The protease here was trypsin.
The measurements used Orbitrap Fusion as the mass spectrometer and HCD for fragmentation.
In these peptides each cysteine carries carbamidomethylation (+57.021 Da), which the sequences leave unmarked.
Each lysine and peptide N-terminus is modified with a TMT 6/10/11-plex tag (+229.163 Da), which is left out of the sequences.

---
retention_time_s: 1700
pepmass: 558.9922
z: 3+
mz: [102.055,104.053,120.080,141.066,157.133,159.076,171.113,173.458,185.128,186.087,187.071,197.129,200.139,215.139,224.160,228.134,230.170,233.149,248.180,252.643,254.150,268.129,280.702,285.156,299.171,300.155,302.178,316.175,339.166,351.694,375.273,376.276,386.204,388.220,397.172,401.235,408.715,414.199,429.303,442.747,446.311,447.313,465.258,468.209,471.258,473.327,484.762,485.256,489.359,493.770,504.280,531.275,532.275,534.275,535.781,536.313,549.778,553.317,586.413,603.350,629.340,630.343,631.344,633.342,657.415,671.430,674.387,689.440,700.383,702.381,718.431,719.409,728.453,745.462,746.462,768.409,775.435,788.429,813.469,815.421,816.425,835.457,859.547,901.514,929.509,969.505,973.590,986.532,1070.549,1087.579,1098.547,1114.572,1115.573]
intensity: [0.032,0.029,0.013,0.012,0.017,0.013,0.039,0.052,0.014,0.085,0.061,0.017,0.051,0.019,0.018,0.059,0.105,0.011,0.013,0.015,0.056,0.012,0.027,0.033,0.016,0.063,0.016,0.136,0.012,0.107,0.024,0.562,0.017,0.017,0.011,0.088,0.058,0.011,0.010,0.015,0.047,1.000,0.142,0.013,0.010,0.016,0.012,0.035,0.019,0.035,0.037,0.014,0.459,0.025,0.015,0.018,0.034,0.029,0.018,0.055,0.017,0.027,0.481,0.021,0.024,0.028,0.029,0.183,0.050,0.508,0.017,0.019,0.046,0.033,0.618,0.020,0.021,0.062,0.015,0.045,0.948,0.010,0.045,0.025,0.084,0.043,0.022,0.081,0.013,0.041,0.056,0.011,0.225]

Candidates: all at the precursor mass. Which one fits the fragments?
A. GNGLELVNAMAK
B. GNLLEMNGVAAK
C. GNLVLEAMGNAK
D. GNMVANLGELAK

Answer: D (GNMVANLGELAK). Number of matched b and y ions: 6 for A, 4 for B, 4 for C and 16 for D.

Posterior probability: 99%
Annotated peaks:
* 376.276 = y1
* 447.313 = y2
* 224.160 = y2^2
* 280.702 = y3^2
* 689.440 = y4
* 746.462 = y5
* 859.547 = y6
* 973.590 = y7
* 401.235 = b2
* 532.275 = b3
* 631.344 = b4
* 702.381 = b5
* 816.425 = b6
* 929.509 = b7
* 986.532 = b8
* 1115.573 = b9
* 429.303 = y2-18
* 671.430 = y4-18
* 728.453 = y5-18
* 969.505 = b8-17
* 1098.547 = b9-17
* 504.280 = a3
* 603.350 = a4
* 674.387 = a5
* 788.429 = a6
* 901.514 = a7
* 1087.579 = a9
* 553.317 = p-17^3
* 157.133 = int. LA-28
* 159.076 = int. GE-28
* 171.113 = int. VA
* 185.128 = int. LA
* 186.087 = int. AN
* 187.071 = int. GE
* 200.139 = int. NL-28
* 228.134 = int. NL
* 285.156 = int. VAN
* 299.171 = int. ANL
* 300.155 = int. LGE
* 414.199 = int. NLGE
* 102.055 = imm. E
* 104.053 = imm. M
* 230.170 = whole tag